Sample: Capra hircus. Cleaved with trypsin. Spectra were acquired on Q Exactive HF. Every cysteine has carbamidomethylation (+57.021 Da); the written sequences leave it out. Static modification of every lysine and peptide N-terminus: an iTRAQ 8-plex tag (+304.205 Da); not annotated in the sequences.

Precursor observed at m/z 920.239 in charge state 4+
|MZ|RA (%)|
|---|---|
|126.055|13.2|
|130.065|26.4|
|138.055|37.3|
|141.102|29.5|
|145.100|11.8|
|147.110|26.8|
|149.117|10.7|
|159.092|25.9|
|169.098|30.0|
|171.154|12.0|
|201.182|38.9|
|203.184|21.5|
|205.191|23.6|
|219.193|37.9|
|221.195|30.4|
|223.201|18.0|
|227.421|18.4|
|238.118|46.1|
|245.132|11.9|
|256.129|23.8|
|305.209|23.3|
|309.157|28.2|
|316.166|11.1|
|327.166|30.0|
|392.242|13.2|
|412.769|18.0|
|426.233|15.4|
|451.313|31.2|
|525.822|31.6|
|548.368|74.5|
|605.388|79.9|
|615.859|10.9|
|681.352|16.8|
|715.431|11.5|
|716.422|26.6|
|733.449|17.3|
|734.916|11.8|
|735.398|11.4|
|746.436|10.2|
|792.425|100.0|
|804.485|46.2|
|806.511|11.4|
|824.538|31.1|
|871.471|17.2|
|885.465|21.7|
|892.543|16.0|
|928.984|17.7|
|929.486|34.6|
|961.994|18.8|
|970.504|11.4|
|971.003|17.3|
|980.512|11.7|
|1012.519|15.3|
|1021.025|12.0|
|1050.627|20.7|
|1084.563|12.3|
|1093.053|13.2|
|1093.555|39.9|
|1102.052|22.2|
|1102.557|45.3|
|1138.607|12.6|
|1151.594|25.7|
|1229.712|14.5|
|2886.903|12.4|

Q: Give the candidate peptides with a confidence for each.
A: SKPEPTGYDWSTTSGVFPASAVAQGPK
Confidence in the match: almost certain, 99%

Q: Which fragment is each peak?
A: 141.102: internal PA-CO, 159.092: immonium W, 169.098: internal PA, 238.118: internal PTG-H2O, 256.129: internal PTG, 305.209: whole tag, 316.166: internal FPA, 327.166: internal PASA, 392.242: b1, 412.769: b2++, 426.233: internal PASAV, 451.313: y1, 525.822: b4++, 548.368: y2, 605.388: y3, 615.859: b6-H2O++, 716.422: y4-NH3, 733.449: y4, 734.916: b8++, 792.425: b9++, 804.485: y5, 824.538: b2, 885.465: b10++, 928.984: b11++, 929.486: b11++ M+1, 970.504: b12-H2O++, 971.003: b12-NH3++, 1021.025: b13-H2O++, 1050.627: b4, 1093.053: b15-H2O++, 1093.555: b15-NH3++, 1102.052: b15++, 1102.557: b15++ M+1, 1151.594: b16++, 1229.712: y10

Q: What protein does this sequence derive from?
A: Nectin cell adhesion molecule 2 (NECTIN2, A0A452G7Y4), residues 284 to 310; it is shared, with other genes numbering 3.

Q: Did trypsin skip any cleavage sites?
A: No missed sites.